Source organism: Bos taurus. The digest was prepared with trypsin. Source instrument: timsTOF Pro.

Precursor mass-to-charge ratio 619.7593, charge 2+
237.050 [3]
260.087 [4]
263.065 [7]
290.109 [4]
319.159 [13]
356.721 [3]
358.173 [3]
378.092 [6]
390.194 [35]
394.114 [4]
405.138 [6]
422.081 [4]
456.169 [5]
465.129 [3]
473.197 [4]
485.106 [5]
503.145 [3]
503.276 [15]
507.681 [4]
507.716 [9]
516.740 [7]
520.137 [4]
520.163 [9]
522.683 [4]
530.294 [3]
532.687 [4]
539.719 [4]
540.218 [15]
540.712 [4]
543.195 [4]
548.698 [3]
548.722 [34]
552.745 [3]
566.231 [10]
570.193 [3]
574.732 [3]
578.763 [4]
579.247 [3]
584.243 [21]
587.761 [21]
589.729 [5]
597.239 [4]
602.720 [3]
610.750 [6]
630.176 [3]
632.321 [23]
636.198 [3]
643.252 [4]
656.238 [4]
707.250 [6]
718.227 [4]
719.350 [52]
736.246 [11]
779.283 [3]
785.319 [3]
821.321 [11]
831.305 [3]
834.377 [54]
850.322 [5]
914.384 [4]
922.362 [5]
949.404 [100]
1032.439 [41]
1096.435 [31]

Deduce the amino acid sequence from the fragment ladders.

A precursor at m/z 619.7593 with charge 2+ means a neutral mass of 1237.504 Da.

Here is the y series, read from the C-terminus and starting from water plus a proton (19.018):
y ion 319.159: +300.141 = possibly H + Y, or N + W (order not shown)
y ion 390.194: +71.035 = A
y ion 503.276: +113.082 = L/I
y ion 632.321: +129.045 = E
y ion 719.350: +87.029 = S
y ion 834.377: +115.027 = D
y ion 949.404: +115.027 = D
y ion 1096.435: +147.031 = M(+15.99)
The whole peptide (MH+) lies 142.08 above the last y ion, matching tentatively A + A

The b series is read from the N-terminus and starts from a proton (1.007):
b ion 405.138: +404.131 = a gap that this step does not resolve
b ion 520.163: +115.025 = D
b ion 736.246: +216.083 = possibly D + T, or E + S (order not shown)

Result: (142.08 Da)M(+15.99)DDSELA(300.141 Da), incomplete where a mass is shown. Any L could be I.

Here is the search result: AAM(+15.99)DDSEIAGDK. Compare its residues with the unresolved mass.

AA weighs 142.074, for the gap of 142.08.
GDK weighs 300.143, for the gap of 300.141.
Peptide mass: 1237.513 Da (calculated).

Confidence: 99%
Fragment annotation:
- y9, 949.404
- y8, 834.377
- y7, 719.350
- y10-CH4SO, 1032.439
- y4, 390.194
- y10²⁺, 548.722
- y10, 1096.435
- y6, 632.321
- prec-CH4SO²⁺, 587.761
- y11²⁺, 584.243
- y5, 503.276
- y3, 319.159
- b7, 736.246
- b5, 520.163
- internal M(+15.99)D, 263.065
- prec-H2O²⁺, 610.750
- internal M(+15.99)DD, 378.092
- b4, 405.138
- b5-CH4SO, 456.169
- y10-H2O²⁺, 539.719
- b7-H2O, 718.227
- b8-CH4SO, 785.319
- b8-H2O, 831.305